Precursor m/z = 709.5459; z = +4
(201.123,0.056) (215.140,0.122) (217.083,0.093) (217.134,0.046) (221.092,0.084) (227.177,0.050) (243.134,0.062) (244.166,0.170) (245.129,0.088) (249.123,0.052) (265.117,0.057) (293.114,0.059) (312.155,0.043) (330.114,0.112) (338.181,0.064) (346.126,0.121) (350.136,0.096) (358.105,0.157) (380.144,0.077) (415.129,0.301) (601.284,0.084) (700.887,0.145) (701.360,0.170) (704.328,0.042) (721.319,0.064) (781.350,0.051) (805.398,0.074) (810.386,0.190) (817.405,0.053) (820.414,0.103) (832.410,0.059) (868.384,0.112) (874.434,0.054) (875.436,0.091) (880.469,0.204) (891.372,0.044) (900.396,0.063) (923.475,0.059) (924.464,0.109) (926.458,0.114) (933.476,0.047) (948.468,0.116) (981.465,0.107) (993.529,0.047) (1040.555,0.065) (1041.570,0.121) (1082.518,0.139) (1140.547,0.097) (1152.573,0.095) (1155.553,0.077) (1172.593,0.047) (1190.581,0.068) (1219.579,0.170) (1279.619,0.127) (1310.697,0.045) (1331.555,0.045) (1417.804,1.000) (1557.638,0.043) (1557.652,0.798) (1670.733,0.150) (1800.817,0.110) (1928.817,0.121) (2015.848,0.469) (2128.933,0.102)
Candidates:
* C(+39.99)DVGYELSEEIPEHHC(+57.02)C(+57.02)PHC(+57.02)VPK [0.40]
* something unlisted [0.60]
Fragment matches:
244.166: y2
1331.555: y10
1557.652: y12
1670.733: y13
900.396: y14^2
1928.817: y15
2015.848: y16
2128.933: y17
358.105: b3
415.129: b4
312.155: y5-NH3^2
330.114: a3
346.126: internal SEE
350.136: internal GYE

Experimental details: The sample comes from Danio rerio. Experimental condition: material: regenerating mandible tissue. Peptides were generated by digestion with trypsin. The mass spectrometer used for acquisition was Q Exactive HF. Multiply charged fragments may be listed at their singly charged m/z, since the data were charge-deconvoluted.